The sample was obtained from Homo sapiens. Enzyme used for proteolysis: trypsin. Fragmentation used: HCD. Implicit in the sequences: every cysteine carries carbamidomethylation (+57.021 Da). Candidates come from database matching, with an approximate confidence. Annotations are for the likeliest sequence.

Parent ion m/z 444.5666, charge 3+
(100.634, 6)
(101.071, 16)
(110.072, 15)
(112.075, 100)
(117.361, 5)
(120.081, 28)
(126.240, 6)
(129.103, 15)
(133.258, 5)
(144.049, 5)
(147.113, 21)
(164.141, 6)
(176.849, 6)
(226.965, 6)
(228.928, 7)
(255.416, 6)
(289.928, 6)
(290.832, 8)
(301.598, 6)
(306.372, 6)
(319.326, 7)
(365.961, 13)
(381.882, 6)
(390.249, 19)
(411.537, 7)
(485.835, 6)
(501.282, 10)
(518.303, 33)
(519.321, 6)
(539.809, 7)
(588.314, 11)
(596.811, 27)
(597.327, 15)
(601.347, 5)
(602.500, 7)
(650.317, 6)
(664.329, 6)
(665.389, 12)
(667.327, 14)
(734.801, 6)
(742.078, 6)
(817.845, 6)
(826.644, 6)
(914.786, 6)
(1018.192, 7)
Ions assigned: 147.11 [y1 +K], 390.25 [y3 +SR], 518.30 [y4 +Q], 596.81 [y9 2+], 667.33 [b5], 129.10 [y1-H2O], 501.28 [y4-NH3], 112.08 [a1], 101.07 [Q immonium], 120.08 [F immonium]
Proposed peptide: (+42.01)-PDRQQFQSRK
Estimated confidence: near certain, 98%
PTMs: acetylation on the N-terminus
Formula: C56H90N20O18
Calculated monoisotopic mass: 1330.6742 Da
Explained intensity: 53%
Bond coverage: 5 of 9
Protein: Heterogeneous nuclear ribonucleoprotein U-like protein 1 (HNRNPUL1, Q9BUJ2)
Protein's organism: Homo sapiens
Measured neutral mass: 1330.678 Da
Order taken from the database: D2-Q5, S8-R9